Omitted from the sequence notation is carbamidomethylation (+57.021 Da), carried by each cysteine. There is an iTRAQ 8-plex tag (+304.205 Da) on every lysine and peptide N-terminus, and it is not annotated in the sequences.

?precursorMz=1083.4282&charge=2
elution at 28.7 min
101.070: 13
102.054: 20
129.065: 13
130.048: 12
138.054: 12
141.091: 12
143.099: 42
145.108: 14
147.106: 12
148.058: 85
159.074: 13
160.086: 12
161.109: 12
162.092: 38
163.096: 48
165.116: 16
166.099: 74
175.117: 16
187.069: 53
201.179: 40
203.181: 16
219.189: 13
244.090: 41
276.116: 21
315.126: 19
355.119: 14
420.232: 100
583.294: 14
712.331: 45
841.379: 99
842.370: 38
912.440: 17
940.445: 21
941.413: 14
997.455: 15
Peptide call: DYEEVGM[Oxidation]DSGDGEGEGAE
Confidence: 0.90
Mods: oxidation on M7; Monoisotopic mass: 2164.8533 Da; Explained intensity: 47%; Cleavages seen: 8 of 17; Neutral mass: 2164.842 Da; Order taken from the database: M7-E15, G16-A17
Assigned peaks: 420.232 b1, 841.379 b4, 148.058 y1, 712.331 b3, 244.090 int(GEG), 940.445 b5, 276.116 y3, 102.054 Imm-E, 315.126 int(GEGA), 997.455 b6, 583.294 b2, 130.048 y1-18

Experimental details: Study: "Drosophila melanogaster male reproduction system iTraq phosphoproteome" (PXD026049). The sample material stems from Drosophila melanogaster. Male reproductive systems (testis, accessory gland, ejaculatory duct and bulb) dissected; proteins extracted, digested, iTRAQ-labelled, phosphopeptides enriched with TiO2; LC-MS/MS on Q Exactive HF. Conditions of this sample: material: male reproductive system (testis, accessory gland, ejaculatory duct, ejaculatory bulb); extract: TiO2 phosphopeptide enrichment; mixed conditions: Wolbachia wMel-infected and uninfected males, 3 replicates each. Enzyme used for proteolysis: trypsin. Instrument = Q Exactive HF; fragmentation = HCD.